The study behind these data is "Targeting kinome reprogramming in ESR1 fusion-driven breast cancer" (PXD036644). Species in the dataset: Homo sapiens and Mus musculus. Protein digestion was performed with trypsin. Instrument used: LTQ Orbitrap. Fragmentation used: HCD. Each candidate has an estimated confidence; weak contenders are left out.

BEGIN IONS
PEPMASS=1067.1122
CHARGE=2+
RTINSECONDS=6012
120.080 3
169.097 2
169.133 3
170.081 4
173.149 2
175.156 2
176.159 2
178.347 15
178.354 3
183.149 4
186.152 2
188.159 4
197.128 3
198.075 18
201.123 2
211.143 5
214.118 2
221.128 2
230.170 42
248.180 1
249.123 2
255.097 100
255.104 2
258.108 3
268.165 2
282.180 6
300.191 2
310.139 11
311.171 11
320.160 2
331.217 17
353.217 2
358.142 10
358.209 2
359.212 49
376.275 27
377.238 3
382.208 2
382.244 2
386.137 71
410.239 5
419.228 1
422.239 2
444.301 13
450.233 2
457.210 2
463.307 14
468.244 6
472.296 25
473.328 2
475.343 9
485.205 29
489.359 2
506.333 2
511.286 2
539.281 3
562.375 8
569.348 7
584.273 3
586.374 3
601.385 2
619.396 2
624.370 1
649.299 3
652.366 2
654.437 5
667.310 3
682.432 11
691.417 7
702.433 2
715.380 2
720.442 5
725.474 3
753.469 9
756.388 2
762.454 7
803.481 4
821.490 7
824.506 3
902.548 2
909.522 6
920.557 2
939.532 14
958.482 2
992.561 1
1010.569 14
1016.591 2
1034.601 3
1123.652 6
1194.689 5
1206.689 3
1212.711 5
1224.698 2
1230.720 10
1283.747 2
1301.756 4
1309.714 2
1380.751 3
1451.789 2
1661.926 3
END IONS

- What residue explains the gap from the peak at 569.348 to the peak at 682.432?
  Difference 113.084, in line with leucine or isoleucine (L/I) (residue mass 113.084).

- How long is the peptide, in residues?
  Residues: 16.

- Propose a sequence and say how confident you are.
  [+229.1629]-ELPLAADALTFAEVSK[+229.1629]
P(correct): 99%
Other contenders: none

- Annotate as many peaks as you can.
  120.080 (imm(F)); 230.170 (tag ion); 258.108 (AAD internal); 282.180 (PLA internal); 320.160 (TFA internal); 331.217 (a1); 353.217 (PLAA internal); 359.212 (b1); 376.275 (y1); 444.301 (a2); 463.307 (y2); 468.244 (PLAAD internal); 472.296 (b2); 539.281 (PLAADA internal); 562.375 (y3); 569.348 (b3); 654.437 (a4); 682.432 (b4); 691.417 (y4); 725.474 (a5); 753.469 (b5); 762.454 (y5); 824.506 (b6); 909.522 (y6); 939.532 (b7); 992.561 (b8-H2O); 1010.569 (b8); 1123.652 (b9); 1194.689 (y9); 1206.689 (b10-H2O); 1224.698 (b10); 1309.714 (y10); 1380.751 (y11); 1451.789 (y12); 1661.926 (y14)

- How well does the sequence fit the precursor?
  From the calculated m/z, 1067.1140, an error of -1.7 ppm follows.

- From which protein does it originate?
  Plakophilin-3 (PKP3, Q9Y446, Homo sapiens), residues 579 to 594.

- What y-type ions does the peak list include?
  y1, y2, y3, y4, y5, y6, y9, y10, y11, y12 and y14.

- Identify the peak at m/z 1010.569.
  The m/z 1010.569 peak is b8, meaning the first 8 residues (ELPLAADA), charge 1+.